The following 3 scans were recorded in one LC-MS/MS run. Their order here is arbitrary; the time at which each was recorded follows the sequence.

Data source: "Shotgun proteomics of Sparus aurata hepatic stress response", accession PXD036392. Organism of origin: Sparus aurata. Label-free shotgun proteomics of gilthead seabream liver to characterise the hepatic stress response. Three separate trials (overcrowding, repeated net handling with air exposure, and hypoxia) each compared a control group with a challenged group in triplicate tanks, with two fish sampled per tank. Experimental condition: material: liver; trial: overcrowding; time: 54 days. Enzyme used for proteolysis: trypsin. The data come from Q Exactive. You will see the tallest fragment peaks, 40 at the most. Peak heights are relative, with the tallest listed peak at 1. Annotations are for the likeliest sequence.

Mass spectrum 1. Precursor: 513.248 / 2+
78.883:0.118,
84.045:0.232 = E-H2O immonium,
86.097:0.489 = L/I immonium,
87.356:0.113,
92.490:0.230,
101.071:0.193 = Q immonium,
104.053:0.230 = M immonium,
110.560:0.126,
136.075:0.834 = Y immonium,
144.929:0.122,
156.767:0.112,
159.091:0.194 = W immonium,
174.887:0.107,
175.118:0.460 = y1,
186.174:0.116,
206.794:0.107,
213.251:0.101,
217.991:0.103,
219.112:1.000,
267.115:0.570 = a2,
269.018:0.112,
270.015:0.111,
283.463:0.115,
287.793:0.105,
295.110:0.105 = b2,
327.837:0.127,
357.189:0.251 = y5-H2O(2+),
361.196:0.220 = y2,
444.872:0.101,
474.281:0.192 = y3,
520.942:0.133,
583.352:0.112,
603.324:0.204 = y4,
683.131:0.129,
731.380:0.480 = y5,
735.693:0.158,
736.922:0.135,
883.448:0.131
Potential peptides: {"YMQELWR": "secure, 99%"}
Eluted at 73.4 min

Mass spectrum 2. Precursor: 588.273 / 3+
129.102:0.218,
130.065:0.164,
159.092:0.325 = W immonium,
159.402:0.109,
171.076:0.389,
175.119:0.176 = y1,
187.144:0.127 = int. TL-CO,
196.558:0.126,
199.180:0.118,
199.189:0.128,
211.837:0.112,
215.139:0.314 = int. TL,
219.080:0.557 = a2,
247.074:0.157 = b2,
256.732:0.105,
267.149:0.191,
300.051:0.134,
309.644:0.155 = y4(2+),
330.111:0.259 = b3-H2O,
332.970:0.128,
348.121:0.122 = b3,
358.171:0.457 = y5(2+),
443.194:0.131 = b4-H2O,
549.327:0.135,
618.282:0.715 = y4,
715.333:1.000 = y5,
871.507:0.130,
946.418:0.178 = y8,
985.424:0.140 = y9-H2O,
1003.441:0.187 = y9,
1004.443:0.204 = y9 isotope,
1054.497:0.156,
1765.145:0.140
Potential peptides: {"DMTLLWGSGSPPC[Carbamidomethyl]WR": "secure, 99%"}
Eluted at 140.9 min

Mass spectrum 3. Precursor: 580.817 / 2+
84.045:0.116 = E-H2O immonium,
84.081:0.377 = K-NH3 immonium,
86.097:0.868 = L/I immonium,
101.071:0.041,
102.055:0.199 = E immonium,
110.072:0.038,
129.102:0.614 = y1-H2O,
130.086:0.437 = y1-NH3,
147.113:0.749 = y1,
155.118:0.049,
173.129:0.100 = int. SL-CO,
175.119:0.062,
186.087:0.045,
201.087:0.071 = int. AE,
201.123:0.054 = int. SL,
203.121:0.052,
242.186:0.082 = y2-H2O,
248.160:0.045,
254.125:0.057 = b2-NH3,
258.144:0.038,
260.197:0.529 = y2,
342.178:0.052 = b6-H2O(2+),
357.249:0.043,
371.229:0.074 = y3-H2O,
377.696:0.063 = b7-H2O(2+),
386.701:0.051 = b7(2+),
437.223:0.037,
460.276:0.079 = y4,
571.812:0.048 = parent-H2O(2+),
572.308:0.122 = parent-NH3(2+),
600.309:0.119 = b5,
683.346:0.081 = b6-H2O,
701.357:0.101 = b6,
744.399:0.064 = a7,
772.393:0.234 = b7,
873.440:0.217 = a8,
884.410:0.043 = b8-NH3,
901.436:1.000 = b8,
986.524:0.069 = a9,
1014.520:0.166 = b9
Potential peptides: {"NRESLTAEIK": "secure, 99%"}
Eluted at 26.4 min